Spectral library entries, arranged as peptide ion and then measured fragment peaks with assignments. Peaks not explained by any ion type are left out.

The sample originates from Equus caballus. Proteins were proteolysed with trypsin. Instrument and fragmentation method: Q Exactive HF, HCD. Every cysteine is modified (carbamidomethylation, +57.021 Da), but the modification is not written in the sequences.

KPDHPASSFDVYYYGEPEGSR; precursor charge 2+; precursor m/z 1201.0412
Mz 175.119 Int 8 = y1+; Mz 226.153 Int 7 = b2+; Mz 235.119 Int 17 = HP internal; Mz 253.094 Int 12 = DH internal; Mz 319.172 Int 21 = y3+; Mz 323.172 Int 17 = b3-H2O+;
Mz 341.182 Int 25 = b3+; Mz 350.146 Int 19 = PDH internal; Mz 450.246 Int 10 = a4+; Mz 460.230 Int 18 = b4-H2O+; Mz 478.241 Int 100 = b4+; Mz 528.242 Int 9 = y5-NH3+;
Mz 545.268 Int 56 = y5+; Mz 575.292 Int 3 = b5+; Mz 646.330 Int 9 = b6+; Mz 674.307 Int 4 = y6+; Mz 731.331 Int 19 = y7+; Mz 733.361 Int 6 = b7+;
Mz 820.395 Int 4 = b8+; Mz 894.396 Int 16 = y8+; Mz 962.423 Int 10 = y17++; Mz 967.466 Int 5 = b9+; Mz 1021.952 Int 29 = y18-H2O++; Mz 1030.957 Int 50 = y18++;
Mz 1057.460 Int 15 = y9+; Mz 1079.965 Int 4 = y19-NH3++; Mz 1082.491 Int 22 = b10+; Mz 1088.474 Int 19 = y19++; Mz 1136.994 Int 24 = y20++; Mz 1181.557 Int 10 = b11+;
Mz 1192.037 Int 37 = parent-H2O++; Mz 1192.537 Int 74 = parent-NH3++; Mz 1220.524 Int 21 = y10+; Mz 1319.591 Int 38 = y11+; Mz 1344.617 Int 7 = b12+; Mz 1434.621 Int 11 = y12+;
Mz 1507.697 Int 6 = b13+; Mz 1581.679 Int 10 = y13+; Mz 1668.721 Int 13 = y14+; Mz 1755.768 Int 19 = y15+; Mz 1826.796 Int 14 = y16+; Mz 1856.819 Int 13 = b16+;
Mz 1905.826 Int 3 = y17-H2O+; Mz 1923.848 Int 87 = y17+; Mz 2060.915 Int 12 = y18+
Assignment confidence: 0.99